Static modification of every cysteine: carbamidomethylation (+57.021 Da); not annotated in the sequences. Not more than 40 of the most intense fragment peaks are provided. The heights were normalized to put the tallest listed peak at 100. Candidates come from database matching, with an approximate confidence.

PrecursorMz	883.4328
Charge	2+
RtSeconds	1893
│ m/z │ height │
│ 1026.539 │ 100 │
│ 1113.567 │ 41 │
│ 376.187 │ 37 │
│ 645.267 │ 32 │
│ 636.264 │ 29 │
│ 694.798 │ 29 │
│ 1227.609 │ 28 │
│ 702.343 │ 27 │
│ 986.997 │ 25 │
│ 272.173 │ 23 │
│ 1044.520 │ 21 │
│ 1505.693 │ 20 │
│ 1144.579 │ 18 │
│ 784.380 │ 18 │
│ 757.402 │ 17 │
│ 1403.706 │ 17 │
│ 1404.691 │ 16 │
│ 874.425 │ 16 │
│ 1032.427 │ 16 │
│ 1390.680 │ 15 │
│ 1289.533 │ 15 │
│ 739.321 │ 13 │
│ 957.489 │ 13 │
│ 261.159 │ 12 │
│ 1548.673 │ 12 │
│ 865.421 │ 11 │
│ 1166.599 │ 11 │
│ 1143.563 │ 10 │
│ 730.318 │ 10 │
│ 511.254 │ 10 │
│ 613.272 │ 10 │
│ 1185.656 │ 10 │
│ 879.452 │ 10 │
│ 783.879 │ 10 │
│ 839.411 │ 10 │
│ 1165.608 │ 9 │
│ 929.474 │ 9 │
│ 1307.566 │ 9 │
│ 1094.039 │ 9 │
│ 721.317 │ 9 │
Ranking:
#1 FLDYNSPATGEWLPR (very strong)
Modifications: none; Error: +2.2 ppm; Intensity explained: 46%; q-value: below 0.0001; Species: Myxococcus xanthus; Order not fixed by the main ion series: F1-L2, A8-T9, G10-L13, P14-R15
Peak assignments: 1026.539 y(9) | 1113.567 y(10) | 376.187 b(3) | 636.264 b(5)-17 | 1227.609 y(11) | 272.173 y(2) | 1505.693 y(13) | 757.402 y(6) | 874.425 precursor-18^2 | 1390.680 y(12) | 261.159 b(2) | 929.474 y(8)

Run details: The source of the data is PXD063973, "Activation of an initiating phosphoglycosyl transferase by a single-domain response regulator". Origin (species): Myxococcus xanthus DK 1622. Conditions of this sample: strain: DK1622 background; material: cells. Digestion: trypsin. Mass spectrometer: Orbitrap Exploris 480. Fragmentation method: HCD.